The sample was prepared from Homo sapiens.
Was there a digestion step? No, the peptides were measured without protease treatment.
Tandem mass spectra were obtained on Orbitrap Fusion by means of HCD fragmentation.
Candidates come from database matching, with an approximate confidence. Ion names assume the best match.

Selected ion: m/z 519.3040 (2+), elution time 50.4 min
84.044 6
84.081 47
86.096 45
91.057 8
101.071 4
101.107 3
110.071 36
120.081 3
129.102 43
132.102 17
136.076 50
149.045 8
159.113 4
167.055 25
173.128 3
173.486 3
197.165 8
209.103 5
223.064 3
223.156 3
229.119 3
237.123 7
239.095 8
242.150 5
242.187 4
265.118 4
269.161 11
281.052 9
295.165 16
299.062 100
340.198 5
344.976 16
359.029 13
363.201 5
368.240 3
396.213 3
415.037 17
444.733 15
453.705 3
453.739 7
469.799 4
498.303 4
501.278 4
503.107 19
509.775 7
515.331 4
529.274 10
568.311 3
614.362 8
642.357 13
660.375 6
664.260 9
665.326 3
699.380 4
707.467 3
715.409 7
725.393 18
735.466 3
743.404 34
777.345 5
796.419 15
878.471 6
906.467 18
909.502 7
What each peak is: 132.102 y1; 269.161 y2; 340.198 y3; 568.311 y5; 796.419 y7; 909.502 y8; 242.187 b2; 101.107 a1; 84.044 Imm-E-H2O; 84.081 Imm-K-NH3; 86.096 Imm-L/I; 110.071 Imm-H
Proposed peptide: KIVEIDAHI
Certainty: high
Explained intensity: 25%
Protein match: Proteasome subunit alpha type-5 (PSMA5, P28066)
Residues: 66-74
Protein's organism: Homo sapiens
Measured neutral mass: 1036.593 Da
Stretches of unproven order: V3-E4, I5-D6